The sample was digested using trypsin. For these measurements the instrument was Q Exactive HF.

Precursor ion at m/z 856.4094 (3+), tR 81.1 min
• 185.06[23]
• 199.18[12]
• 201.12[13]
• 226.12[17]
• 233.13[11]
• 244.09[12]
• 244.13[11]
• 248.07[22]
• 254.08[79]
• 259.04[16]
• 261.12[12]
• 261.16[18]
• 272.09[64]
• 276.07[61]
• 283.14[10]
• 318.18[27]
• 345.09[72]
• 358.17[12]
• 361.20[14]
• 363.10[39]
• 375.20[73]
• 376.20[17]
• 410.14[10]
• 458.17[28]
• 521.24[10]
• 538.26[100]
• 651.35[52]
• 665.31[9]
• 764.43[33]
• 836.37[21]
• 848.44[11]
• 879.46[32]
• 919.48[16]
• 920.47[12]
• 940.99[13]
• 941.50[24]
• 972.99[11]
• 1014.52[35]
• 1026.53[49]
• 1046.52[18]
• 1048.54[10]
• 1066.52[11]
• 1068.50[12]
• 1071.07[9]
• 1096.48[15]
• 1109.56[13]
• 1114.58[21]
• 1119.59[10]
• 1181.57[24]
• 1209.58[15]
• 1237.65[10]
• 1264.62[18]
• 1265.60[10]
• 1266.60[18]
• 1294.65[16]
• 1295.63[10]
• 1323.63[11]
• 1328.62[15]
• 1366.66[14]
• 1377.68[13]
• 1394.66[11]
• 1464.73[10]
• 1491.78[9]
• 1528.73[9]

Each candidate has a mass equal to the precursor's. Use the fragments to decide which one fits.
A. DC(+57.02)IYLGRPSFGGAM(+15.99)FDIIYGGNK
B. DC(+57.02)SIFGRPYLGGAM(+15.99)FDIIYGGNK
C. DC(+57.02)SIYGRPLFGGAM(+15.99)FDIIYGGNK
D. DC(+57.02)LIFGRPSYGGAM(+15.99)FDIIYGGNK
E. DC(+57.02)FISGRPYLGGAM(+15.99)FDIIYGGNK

Best fit: B
For the b and y ions, the match counts are 14 for A, 18 for B, 15 for C, 14 for D and 16 for E.

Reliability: 99%
Assignments:
201.12	int(SI)
244.13	y2-17
248.07	a2
261.12	y5-17(2+)
261.16	y2
276.07	b2
318.18	y3
345.09	b3-18
358.17	y4-17
361.20	int(FGR)
363.10	b3
375.20	y4
410.14	int(M(+15.99)FD)
458.17	b4-18
521.24	y5-17
538.26	y5
651.35	y6
764.43	y7
836.37	b7
879.46	y8
940.99	y18-64(2+)
941.50	y18-64(2+) isotope
972.99	y18(2+)
1014.52	y19-64(2+)
1026.53	y9
1046.52	y19(2+)
1068.50	a9
1096.48	b9
1109.56	y10-64
1209.58	b10
1266.60	b11
1294.65	y13-64
1295.63	a12
1323.63	b12
1366.66	a13
1394.66	b13